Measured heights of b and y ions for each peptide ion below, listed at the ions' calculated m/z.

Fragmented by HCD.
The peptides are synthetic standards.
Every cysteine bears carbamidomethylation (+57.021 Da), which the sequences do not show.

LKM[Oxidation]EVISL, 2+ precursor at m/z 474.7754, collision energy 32
132.102 53 y1
219.134 100 y2
242.186 7 b2
309.170 3 b5²⁺
332.218 2 y3
389.222 4 b3
409.228 4 b7²⁺
518.264 12 b4
617.333 46 b5
730.417 16 b6
817.449 6 b7
835.459 4 y7

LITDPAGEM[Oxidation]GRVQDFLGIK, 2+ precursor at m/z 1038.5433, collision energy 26
147.113 2 y1
227.175 4 b2
260.197 2 y2
317.218 12 y3
328.223 1 b3
430.302 5 y4
443.250 2 b4
577.371 17 y5
692.398 2 y6
733.377 2 y13²⁺
797.404 2 b8
817.422 100 y15²⁺
820.456 3 y7
823.896 2 b15²⁺
874.935 4 y16²⁺
908.949 10 b17²⁺
925.459 6 y17²⁺
965.491 4 b18²⁺
1384.689 2 b13
1499.716 8 b14
1633.837 4 y15
1646.784 2 b15
1759.868 3 b16
1816.890 2 b17
1849.911 2 y17

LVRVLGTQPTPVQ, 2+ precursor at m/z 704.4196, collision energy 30
147.076 56 y1
213.160 1 b2
246.145 9 y2
343.198 100 y3
369.261 5 b3
434.274 4 b8²⁺
444.245 3 y4
468.329 3 b4
482.801 2 b9²⁺
533.324 5 b10²⁺
541.298 23 y5
581.413 11 b5
581.851 4 b11²⁺
631.385 2 b12²⁺
638.435 3 b6
669.357 2 y6
739.482 9 b7
867.541 51 b8
964.594 1 b9
1065.641 59 b10
1195.679 1 y11
1261.763 11 b12

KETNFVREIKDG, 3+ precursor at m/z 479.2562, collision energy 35
191.066 100 y2
258.145 12 b2
319.161 58 y3
359.193 4 b3
432.245 12 y4
482.267 8 y8²⁺
502.762 23 b8²⁺
539.288 15 y9²⁺
559.304 19 b9²⁺
561.288 4 y5
589.812 46 y10²⁺
620.304 4 b5
623.351 8 b10²⁺
654.333 46 y11²⁺
717.389 12 y6
816.457 15 y7
963.526 12 y8
1077.569 8 y9
1117.600 8 b9

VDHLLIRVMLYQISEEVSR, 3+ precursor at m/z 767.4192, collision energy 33
175.119 7 y1
215.103 3 b2
262.151 3 y2
352.162 46 b3
361.219 8 y3
410.214 2 y7²⁺
424.261 9 b7²⁺
465.246 20 b4
473.795 14 b8²⁺
490.262 12 y4
539.315 19 b9²⁺
578.330 7 b5
595.858 23 b10²⁺
619.305 14 y5
677.389 14 b11²⁺
691.414 4 b6
706.337 74 y6
741.419 25 b12²⁺
797.961 3 b13²⁺
805.422 12 y13²⁺
819.421 46 y7
861.964 34 y14²⁺
918.506 100 y15²⁺
946.583 2 b8
947.479 23 y8
970.519 1 b16²⁺
975.048 80 y16²⁺
1043.578 11 y17²⁺
1077.624 7 b9
1101.091 4 y18²⁺
1110.543 17 y9
1190.708 11 b10
1223.627 7 y10
1353.771 8 b11
1453.736 1 y12
1481.830 4 b12

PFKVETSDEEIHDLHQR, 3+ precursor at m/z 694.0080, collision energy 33
175.119 38 y1
245.128 40 b2
303.178 26 y2
373.223 22 b3
403.207 43 y6²⁺
440.236 36 y3
459.749 13 y7²⁺
472.292 28 b4
517.245 4 b9²⁺
524.270 15 y8²⁺
553.320 57 y4
588.791 15 y9²⁺
601.334 8 b5
638.309 3 b11²⁺
646.305 8 y10²⁺
668.347 67 y5
689.821 16 y11²⁺
702.382 3 b6
740.345 37 y12²⁺
804.866 52 y13²⁺
805.406 100 y6
854.400 56 y14²⁺
889.423 4 b15²⁺
904.441 3 b8
918.448 50 y15²⁺
991.982 14 y16²⁺
1033.484 5 b9
1047.533 11 y8
1162.526 7 b10
1176.576 11 y9
1275.610 5 b11
1291.603 6 y10
1479.682 7 y12

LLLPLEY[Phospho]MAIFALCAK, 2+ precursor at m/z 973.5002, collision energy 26
218.150 1 y2
227.175 10 b2
340.259 2 b3
378.181 3 y3
491.265 3 y4
562.302 4 y5
698.806 1 y11²⁺
709.370 8 y6
755.348 2 y12²⁺
803.874 100 y13²⁺
822.454 3 y7
860.416 24 y14²⁺
893.491 3 y8
1024.532 3 y9
1124.546 2 b9
1267.562 4 y10
1396.604 4 y11
1509.688 1 y12
1606.741 9 y13

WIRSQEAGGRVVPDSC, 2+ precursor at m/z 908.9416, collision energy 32
179.048 3 y1
266.081 5 y2
456.272 4 b3
478.160 20 y4
543.304 2 b4
571.297 9 b10²⁺
577.229 3 y5
620.831 2 b11²⁺
670.365 12 b12²⁺
671.362 1 b5
718.891 1 b13²⁺
759.360 3 y14²⁺
776.405 100 b14²⁺
800.405 4 b6
815.902 1 y15²⁺
819.921 5 b15²⁺
946.441 2 y9
1017.478 7 y10
1146.521 3 y11
1274.579 2 y12
1361.611 7 y13

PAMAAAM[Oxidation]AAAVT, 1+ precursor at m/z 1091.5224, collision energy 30
169.097 18 b2
300.138 42 b3
371.175 70 b4
442.212 81 b5
513.249 100 b6
660.284 86 b7
731.321 83 b8
802.359 98 b9
873.396 81 b10

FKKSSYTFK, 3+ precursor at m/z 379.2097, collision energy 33
147.113 100 y1
202.636 1 b3²⁺
246.152 3 b4²⁺
276.171 29 b2
279.650 2 y4²⁺
289.668 2 b5²⁺
294.181 87 y2
371.200 3 b6²⁺
395.229 71 y3
404.266 3 b3
421.724 6 b7²⁺
430.729 8 y7²⁺
491.298 3 b4
494.777 14 y8²⁺
558.292 16 y4
578.330 4 b5
645.324 11 y5
732.356 35 y6
741.393 2 b6
842.441 8 b7
860.451 17 y7